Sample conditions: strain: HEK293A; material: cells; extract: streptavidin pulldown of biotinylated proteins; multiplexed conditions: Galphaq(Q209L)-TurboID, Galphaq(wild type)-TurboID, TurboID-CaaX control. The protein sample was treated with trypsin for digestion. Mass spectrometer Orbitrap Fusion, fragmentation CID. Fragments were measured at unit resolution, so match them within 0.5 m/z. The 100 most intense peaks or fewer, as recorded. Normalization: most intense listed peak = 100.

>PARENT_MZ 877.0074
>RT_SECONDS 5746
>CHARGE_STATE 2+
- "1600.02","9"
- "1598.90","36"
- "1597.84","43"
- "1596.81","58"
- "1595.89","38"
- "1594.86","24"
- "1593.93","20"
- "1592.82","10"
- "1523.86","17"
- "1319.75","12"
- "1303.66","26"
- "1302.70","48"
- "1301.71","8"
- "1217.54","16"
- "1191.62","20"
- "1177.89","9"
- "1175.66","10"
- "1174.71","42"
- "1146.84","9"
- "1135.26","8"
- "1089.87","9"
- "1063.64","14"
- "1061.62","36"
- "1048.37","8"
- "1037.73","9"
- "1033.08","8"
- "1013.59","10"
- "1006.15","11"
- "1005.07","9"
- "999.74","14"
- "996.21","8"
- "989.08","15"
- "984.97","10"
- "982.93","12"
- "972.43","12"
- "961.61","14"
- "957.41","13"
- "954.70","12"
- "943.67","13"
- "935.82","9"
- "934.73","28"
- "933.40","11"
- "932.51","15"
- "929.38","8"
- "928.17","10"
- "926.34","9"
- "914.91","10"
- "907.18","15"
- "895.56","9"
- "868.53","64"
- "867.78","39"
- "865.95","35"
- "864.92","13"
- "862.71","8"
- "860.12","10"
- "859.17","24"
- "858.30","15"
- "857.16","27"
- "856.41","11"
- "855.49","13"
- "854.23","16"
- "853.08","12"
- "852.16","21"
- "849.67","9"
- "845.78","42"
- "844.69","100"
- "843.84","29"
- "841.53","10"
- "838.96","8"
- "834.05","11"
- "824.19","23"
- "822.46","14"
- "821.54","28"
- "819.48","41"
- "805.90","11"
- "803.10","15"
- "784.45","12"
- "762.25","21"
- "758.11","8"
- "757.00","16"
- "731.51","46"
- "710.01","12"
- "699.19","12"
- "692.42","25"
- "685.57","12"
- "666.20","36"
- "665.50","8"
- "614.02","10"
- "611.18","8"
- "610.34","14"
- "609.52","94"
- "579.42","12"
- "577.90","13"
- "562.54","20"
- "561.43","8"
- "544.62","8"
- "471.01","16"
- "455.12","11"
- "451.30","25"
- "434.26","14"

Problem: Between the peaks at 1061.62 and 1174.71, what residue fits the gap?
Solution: It works out to 113.09, which fits leucine or isoleucine (L/I) (residue mass 113.08).

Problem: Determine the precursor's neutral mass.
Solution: Neutral mass: 1752.000 Da; formula: (m/z − 1.00728) × 2.

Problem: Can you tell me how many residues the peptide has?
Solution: 9 residues.

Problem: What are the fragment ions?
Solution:
- 1302.70: b8
- 1174.71: b7
- 819.48: b4
- 867.78: parent-H2O(2+)
- 1061.62: b6
- 934.73: y5
- 821.54: y4
- 1303.66: b8 iso1
- 692.42: y3
- 451.30: y1
- 1191.62: y7
- 932.51: b5
- 434.26: b1
- 822.46: y4 iso1
- 1063.64: y6
- 579.42: y2
- 1319.75: y8
- 933.40: b5 iso1
- 1175.66: b7 iso1
- 935.82: y5 iso1
- 561.43: y2-H2O

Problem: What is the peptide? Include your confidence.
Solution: (tmtpro)-EQQEIELQK(tmtpro)
ID confidence: 99%

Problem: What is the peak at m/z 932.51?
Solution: The signal at m/z 932.51 is annotated b5: the first 5 residues (EQQEI), charge 1+.

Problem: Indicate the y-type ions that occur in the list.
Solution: y1, y2, y3, y4, y5, y6, y7 and y8.